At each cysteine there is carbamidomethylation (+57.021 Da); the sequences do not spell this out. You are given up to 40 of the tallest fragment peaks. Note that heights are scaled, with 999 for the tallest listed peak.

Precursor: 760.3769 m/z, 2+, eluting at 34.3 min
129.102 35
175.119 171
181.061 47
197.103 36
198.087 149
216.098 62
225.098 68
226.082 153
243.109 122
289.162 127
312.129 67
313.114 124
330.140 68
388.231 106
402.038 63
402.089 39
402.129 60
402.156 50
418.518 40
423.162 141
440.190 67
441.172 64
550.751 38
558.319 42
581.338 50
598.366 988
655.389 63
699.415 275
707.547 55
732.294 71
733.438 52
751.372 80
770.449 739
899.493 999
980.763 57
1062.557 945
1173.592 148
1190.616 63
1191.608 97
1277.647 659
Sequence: QNSQYEATPIVNR, 99%
PTMs: none
Formula: C64H102N20O23
Theoretical neutral mass: 1518.7427 Da
Precursor mass error: -2.3 ppm
Bonds covered: 10 of 12
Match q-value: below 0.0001
Annotated peaks:
y1	175.12
y2	289.16
y3	388.23
y5	598.37
y6	699.42
y7	770.45
y8	899.49
y9	1062.56
y10	1190.62
y11	1277.65
b2	243.11
b3	330.14
y5-NH3	581.34
y10-NH3	1173.59
b2-H2O	225.10
b2-NH3	226.08
b3-H2O	312.13
b3-NH3	313.11
b4-H2O	440.19
b4-NH3	441.17
b6-H2O	732.29
prec-H2O^2	751.37
internal SQ-H2O	198.09
internal SQ	216.10

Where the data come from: Origin (species): Schistosoma mansoni. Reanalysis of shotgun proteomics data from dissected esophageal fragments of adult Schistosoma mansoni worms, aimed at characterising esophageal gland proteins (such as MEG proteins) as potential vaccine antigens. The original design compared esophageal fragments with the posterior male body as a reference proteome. The sample: material: esophageal fragment of adult worm; time: adult, 45 days after mouse infection. Protein digestion was performed with trypsin. Tandem mass spectra were obtained on Q Exactive HF.